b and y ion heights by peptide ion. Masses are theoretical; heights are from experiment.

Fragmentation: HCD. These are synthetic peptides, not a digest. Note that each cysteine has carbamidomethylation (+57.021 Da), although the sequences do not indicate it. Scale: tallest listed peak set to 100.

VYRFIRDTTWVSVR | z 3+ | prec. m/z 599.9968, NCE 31
175.1190, 100 y1+ / 475.7640, 99 b7++ / 762.9016, 60 b12++ / 460.2878, 53 y4+
690.3751, 46 y11++ / 646.3671, 45 y5+ / 848.4625, 38 y7+ / 812.4357, 34 b13++
361.2194, 32 y3+ / 719.3855, 24 b11++ / 669.8513, 21 b10++ / 747.4148, 20 y6+
418.2505, 14 b6++ / 419.2401, 14 b3+ / 963.4894, 14 y8+ / 560.2989, 10 y9++
679.3926, 9 b5+ / 274.1874, 8 y2+ / 576.8116, 8 b9++ / 323.6872, 7 y5++
616.8409, 7 y10++ / 263.1390, 5 b2+ / 566.3085, 5 b4+ / 526.2878, 4 b8++

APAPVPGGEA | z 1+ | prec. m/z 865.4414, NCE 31
430.1932, 100 y5+ / 436.2554, 27 b5+ / 626.3144, 15 y7+ / 337.1870, 9 b4+
169.0972, 6 b2+ / 240.1343, 6 b3+ / 697.3515, 3 y8+ / 776.3937, 3 b9+
794.4043, 3 y9+ / 333.1405, 2 y4+ / 647.3511, 2 b8+ / 276.1190, 1 y3+
529.2617, 1 y6+ / 590.3297, 1 b7+

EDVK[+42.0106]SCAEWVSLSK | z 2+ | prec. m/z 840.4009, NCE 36
434.2609, 100 y4+ / 245.0768, 66 b2+ / 234.1448, 63 y2+ / 1166.5510, 43 y10+
533.3293, 39 y5+ / 719.4086, 27 y6+ / 347.2289, 20 y3+ / 1079.5190, 19 y9+
147.1128, 17 y1+ / 848.4512, 15 y7+ / 919.4883, 15 y8+ / 344.1452, 7 b3+
1336.6566, 7 y11+ / 514.2507, 5 b4+ / 601.2828, 2 b5+

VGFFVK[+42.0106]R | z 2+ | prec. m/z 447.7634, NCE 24
795.4512, 100 y6+ / 591.3613, 92 y4+ / 444.2929, 59 y3+ / 369.7185, 45 y5++
738.4297, 42 y5+ / 157.0972, 20 b2+ / 304.1656, 19 b3+ / 345.2245, 15 y2+
296.1843, 8 y4++ / 175.1190, 7 y1+ / 451.2340, 5 b4+ / 398.2292, 3 y6++

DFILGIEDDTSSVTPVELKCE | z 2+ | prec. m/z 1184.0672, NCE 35
263.1026, 100 b2+ / 874.4339, 75 y7+ / 376.1867, 71 b3+ / 436.1860, 52 y3+
546.2922, 50 b5+ / 308.0911, 36 y2+ / 975.4816, 29 y8+ / 549.2701, 24 y4+
678.3127, 20 y5+ / 489.2708, 11 b4+ / 659.3763, 11 b6+ / 1161.5820, 6 y10+
1248.6140, 5 y11+ / 1119.5204, 4 b10+ / 1349.6617, 4 y12+ / 675.3345, 3 y12++
1074.5499, 3 y9+ / 777.3811, 2 y6+ / 788.4189, 2 b7+ / 903.4458, 2 b8+
1018.4728, 2 b9+ / 1464.6886, 2 y13+ / 1579.7156, 2 y14+

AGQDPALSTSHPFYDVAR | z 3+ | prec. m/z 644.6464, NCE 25
780.8939, 100 y14++ / 838.4073, 41 y15++ / 372.1514, 16 b4+ / 640.3069, 16 y11++
867.4359, 9 y7+ / 732.3675, 8 y13++ / 696.8489, 7 y12++ / 257.1244, 6 b3+
434.2216, 4 y7++ / 129.0659, 3 b2+ / 596.7909, 3 y10++ / 902.4366, 3 y16++
1004.4948, 3 y8+ / 345.2245, 2 y3+ / 930.9474, 2 y17++ / 1091.5269, 2 y9+
653.3253, 1 b7+ / 1192.5746, 1 y10+ / 1279.6066, 1 y11+

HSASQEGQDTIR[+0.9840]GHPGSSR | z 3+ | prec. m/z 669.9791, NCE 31
503.2572, 100 y5+ / 697.3376, 73 y7+ / 225.0982, 44 b2+ / 656.2998, 32 b12++
892.4196, 29 y17++ / 935.9355, 28 y18++ / 349.1725, 23 y7++ / 854.4227, 18 y8+
1041.4232, 17 b10+ / 521.2152, 16 b10++ / 940.3755, 12 b9+ / 1154.5072, 10 b11+
406.2045, 9 y4+ / 511.2259, 9 b5+ / 856.9010, 9 y16++ / 320.6617, 8 y6++
427.7150, 8 y8++ / 534.7809, 7 y10++ / 684.8344, 7 y13++ / 749.3557, 7 y14++
753.3400, 7 b14++ / 825.3486, 7 b8+ / 470.6914, 6 b9++ / 296.1353, 5 b3+
813.3849, 5 y15++ / 175.1190, 4 y1+ / 252.1323, 4 y5++ / 383.1674, 4 b4+
967.5068, 4 y9+ / 484.2570, 3 y9++ / 1368.6139, 3 b13+ / 413.1779, 2 b8++
1183.5814, 2 y11+ / 262.1510, 1 y2+ / 592.2944, 1 y11++

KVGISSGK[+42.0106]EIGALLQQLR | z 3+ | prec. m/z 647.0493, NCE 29
898.5469, 100 y8+ / 657.4042, 78 y5+ / 544.3202, 72 y4+ / 928.5098, 58 b9+
770.4883, 45 y6+ / 841.5254, 25 y7+ / 1169.6525, 25 b12+ / 416.2616, 21 y3+
799.4672, 19 b8+ / 175.1190, 17 y1+ / 1041.5939, 17 b10+ / 398.2762, 16 b4+
585.3299, 16 b12++ / 549.8113, 15 b11++ / 1011.6309, 15 y9+ / 464.7585, 14 b9++
1282.7366, 11 b13+ / 288.2030, 9 y2+ / 1098.6154, 9 b11+ / 385.7478, 7 y6++
329.2057, 6 y5++ / 400.2372, 6 b8++ / 641.8719, 5 b13++ / 506.3191, 3 y9++
1140.6736, 3 y10+ / 485.3082, 2 b5+ / 521.3006, 2 b10++ / 572.3402, 2 b6+
698.4139, 2 b14++

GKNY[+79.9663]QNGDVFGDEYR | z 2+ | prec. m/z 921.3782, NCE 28
786.3417, 100 y6+ / 885.4101, 77 y7+ / 1057.4585, 67 y9+ / 1171.5015, 66 y10+
639.2733, 57 y5+ / 467.2249, 55 y3+ / 1542.5897, 44 y12+ / 957.3462, 42 b8+
338.1823, 39 y2+ / 1299.5601, 37 y11+ / 1056.4147, 36 b9+ / 1656.6326, 21 y13+
1375.5315, 19 b12+ / 175.1190, 17 y1+ / 186.1237, 17 b2+ / 1000.4371, 15 y8+
543.1963, 13 b4+ / 828.8199, 13 y13++ / 785.2978, 11 b6+

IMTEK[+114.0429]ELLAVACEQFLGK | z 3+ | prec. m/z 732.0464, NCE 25
952.4557, 100 y8+ / 881.4186, 63 y7+ / 1122.5612, 42 y10+ / 1143.6078, 36 b9+
1051.5240, 35 y9+ / 975.5037, 33 y16++ / 204.1343, 29 y2+ / 572.3076, 28 b9++
721.3879, 22 y6+ / 959.4866, 21 b7+ / 245.1318, 17 b2+ / 1072.5707, 16 b8+
464.2867, 13 y4+ / 441.2129, 12 y7++ / 621.8417, 12 b10++ / 476.7315, 11 y8++
561.7842, 11 y10++ / 592.3453, 11 y5+ / 317.2183, 10 y3+ / 846.4026, 10 b6+
1235.6453, 10 y11+ / 1242.6763, 10 b10+ / 526.2657, 8 y9++ / 618.3263, 8 y11++
860.4586, 8 y14++ / 536.7890, 7 b8++ / 717.3600, 7 b5+ / 147.1128, 6 y1+
480.2469, 6 b7++ / 346.1795, 5 b3+ / 1041.0239, 5 y17++ / 657.3603, 4 b11++
674.8683, 4 y12++

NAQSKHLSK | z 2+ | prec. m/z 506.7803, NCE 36
234.1448, 100 y2+ / 699.4148, 83 y6+ / 484.2878, 72 y4+ / 147.1128, 67 y1+
186.0873, 50 b2+ / 347.2289, 36 y3+ / 827.4734, 33 y7+ / 449.7589, 29 y8++
314.1459, 27 b3+ / 612.3828, 20 y5+ / 779.4158, 17 b7+ / 898.5105, 11 y8+
866.4479, 9 b8+ / 414.2403, 8 y7++ / 401.1779, 7 b4+ / 333.6695, 3 b6++
350.2110, 3 y6++ / 529.2729, 3 b5+

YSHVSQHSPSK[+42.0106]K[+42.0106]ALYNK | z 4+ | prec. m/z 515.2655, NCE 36
424.2191, 100 y3+ / 261.1557, 86 y2+ / 608.3402, 82 y5+ / 537.3031, 71 y4+
388.1616, 48 b3+ / 640.8046, 40 b11++ / 147.1128, 36 y1+ / 926.4115, 33 b8+
725.8573, 23 b12++ / 778.4457, 20 y6+ / 839.3795, 19 b7+ / 463.7094, 18 b8++
487.2299, 18 b4+ / 702.3206, 16 b6+ / 555.7518, 13 b10++ / 1110.4963, 10 b10+
420.1934, 9 b7++ / 761.3759, 6 b13++ / 251.1026, 4 b2+ / 574.2620, 4 b5+
389.7265, 3 y6++ / 512.2358, 3 b9++

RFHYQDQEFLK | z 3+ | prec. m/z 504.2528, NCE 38
441.2357, 100 b3+ / 424.1959, 58 b6++ / 147.1128, 36 y1+ / 488.2252, 35 b7++
847.3846, 35 b6+ / 604.2991, 28 b4+ / 552.7465, 25 b8++ / 304.1768, 19 b2+
260.1969, 17 y2+ / 366.6824, 15 b5++ / 732.3576, 15 b5+ / 1104.4857, 15 b8+
221.1215, 12 b3++ / 407.2653, 12 y3+ / 779.3934, 11 y6+ / 975.4431, 9 b7+
536.3079, 7 y4+ / 664.3665, 5 y5+ / 302.6532, 4 b4++ / 907.4520, 4 y7+

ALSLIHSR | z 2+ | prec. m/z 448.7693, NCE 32
712.4100, 100 y6+ / 512.2939, 48 y4+ / 399.2099, 43 y3+ / 185.1284, 28 b2+
625.3780, 22 y5+ / 356.7086, 21 y6++ / 272.1605, 14 b3+ / 262.1510, 12 y2+
256.6506, 10 y4++ / 175.1190, 9 y1+ / 313.1927, 7 y5++ / 413.2507, 7 y7++
825.4941, 3 y7+ / 385.2445, 2 b4+